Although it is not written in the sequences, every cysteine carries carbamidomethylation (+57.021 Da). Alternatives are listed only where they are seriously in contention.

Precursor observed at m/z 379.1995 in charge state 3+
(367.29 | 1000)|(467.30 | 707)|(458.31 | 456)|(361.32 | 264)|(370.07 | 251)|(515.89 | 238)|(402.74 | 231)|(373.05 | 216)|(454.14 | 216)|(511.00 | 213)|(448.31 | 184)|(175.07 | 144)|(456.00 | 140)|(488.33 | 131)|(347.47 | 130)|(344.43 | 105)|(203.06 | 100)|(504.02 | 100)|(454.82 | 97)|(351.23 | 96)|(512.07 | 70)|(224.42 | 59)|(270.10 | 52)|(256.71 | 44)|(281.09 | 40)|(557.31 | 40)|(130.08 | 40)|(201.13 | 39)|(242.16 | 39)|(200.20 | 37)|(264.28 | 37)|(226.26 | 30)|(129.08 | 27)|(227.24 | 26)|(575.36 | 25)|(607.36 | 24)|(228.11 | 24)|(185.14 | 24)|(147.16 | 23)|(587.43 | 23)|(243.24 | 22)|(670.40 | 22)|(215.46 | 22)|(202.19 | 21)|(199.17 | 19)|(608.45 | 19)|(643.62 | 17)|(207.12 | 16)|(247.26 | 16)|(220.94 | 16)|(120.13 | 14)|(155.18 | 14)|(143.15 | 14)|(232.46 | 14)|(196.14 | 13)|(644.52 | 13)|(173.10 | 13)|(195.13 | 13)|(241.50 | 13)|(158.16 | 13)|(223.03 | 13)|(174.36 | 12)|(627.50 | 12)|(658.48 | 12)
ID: DSEDKLTSIK
Probability: 0.99
Calculated monoisotopic mass: 1134.5768 Da; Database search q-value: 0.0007; Source protein: Polyribonucleotide nucleotidyltransferase (NWMN_0470, A0A0H3K746); Residues: 110-119; Protein's organism: Staphylococcus aureus; Neutral mass: 1134.577 Da
What each peak is: 147.16 (y_1), 347.47 (y_3), 448.31 (y_4), 402.74 (y_7 2+), 467.30 (y_8 2+), 511.00 (y_9 2+), 203.06 (b_2), 575.36 (b_5), 130.08 (y_1-NH3), 242.16 (y_2-H2O), 458.31 (y_8-H2O 2+), 185.14 (b_2-H2O), 175.07 (a_2)

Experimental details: Sample species: Staphylococcus aureus subsp. aureus str. Newman. Recorded for this sample: strain: Newman; material: cells; medium: chemically defined medium without methionine; treatment: methionine addition after methionine deprivation; dose: 10 mM methionine. The protease here was trypsin. MS2 resolution: low (0.5 m/z tolerance).